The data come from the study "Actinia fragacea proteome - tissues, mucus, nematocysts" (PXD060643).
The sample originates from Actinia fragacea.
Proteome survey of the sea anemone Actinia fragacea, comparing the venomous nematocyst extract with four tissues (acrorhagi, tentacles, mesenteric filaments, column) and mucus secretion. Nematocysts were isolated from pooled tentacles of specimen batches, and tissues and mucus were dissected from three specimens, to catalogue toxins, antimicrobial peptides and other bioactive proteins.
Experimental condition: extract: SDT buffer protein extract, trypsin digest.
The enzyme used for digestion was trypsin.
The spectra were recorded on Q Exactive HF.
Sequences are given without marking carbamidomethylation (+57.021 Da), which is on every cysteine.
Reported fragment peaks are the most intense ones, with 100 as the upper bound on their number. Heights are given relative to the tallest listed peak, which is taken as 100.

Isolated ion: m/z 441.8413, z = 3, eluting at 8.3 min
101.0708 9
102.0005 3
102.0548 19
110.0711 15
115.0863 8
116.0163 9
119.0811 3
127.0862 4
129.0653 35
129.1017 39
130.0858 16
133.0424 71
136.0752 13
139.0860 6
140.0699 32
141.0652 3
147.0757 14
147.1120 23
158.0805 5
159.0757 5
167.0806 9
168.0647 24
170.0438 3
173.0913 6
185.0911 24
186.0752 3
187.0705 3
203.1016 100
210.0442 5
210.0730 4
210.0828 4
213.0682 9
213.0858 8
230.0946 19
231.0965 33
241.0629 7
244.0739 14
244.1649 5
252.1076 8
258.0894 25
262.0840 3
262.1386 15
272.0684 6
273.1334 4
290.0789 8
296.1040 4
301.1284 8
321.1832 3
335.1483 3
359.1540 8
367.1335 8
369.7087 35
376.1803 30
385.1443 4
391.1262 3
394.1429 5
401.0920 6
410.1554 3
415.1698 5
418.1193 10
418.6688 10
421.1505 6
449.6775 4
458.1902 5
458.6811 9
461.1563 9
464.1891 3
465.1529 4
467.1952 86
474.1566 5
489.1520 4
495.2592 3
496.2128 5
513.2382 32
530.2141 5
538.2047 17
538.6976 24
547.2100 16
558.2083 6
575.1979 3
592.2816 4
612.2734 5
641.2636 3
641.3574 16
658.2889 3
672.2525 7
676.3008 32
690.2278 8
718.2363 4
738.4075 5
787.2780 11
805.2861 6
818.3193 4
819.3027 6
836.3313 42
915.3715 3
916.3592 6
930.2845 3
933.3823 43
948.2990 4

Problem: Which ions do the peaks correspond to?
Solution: y1 +K 147.11, y2 +D 262.14, y3 +N 376.18, y4 +H 513.24, y5 +Y 676.30, y6 +C 836.33, y6²⁺ 418.67, y7 +P 933.38, y7²⁺ 467.20, y8²⁺ +C 547.21, b2 +TE 231.10, b3 +C 391.13, y1-H2O 129.10, y1-NH3 130.09, y3-NH3 359.15, y4-NH3 496.21, y5-H2O 658.29, y6-H2O 818.32, y6-NH3 819.30, y6-NH3²⁺ 410.16, y7-H2O 915.37, y7-NH3 916.36, y7-H2O²⁺ 458.19, y7-NH3²⁺ 458.68, y8-H2O²⁺ 538.20, y8-NH3²⁺ 538.70, b2-H2O 213.09, a2 203.10, internal CP-CO 230.09, internal HN 252.11, internal CP 258.09, internal EC-CO 262.08, internal EC-H2O 272.07, internal YH-CO 273.13, internal EC 290.08, internal YH 301.13, internal HND 367.13, internal YHN 415.17, internal CPC 418.12, internal PCY 421.15, internal CYH 461.16, internal PCYH 558.21, internal CYHN 575.20, internal PCYHN 672.25, internal PCYHND 787.28, immonium E 102.05, immonium H 110.07, immonium C(cam) 133.04, immonium Y 136.08

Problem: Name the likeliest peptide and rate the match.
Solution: TECPCYHNDK
How sure: 0.99
Other contenders: none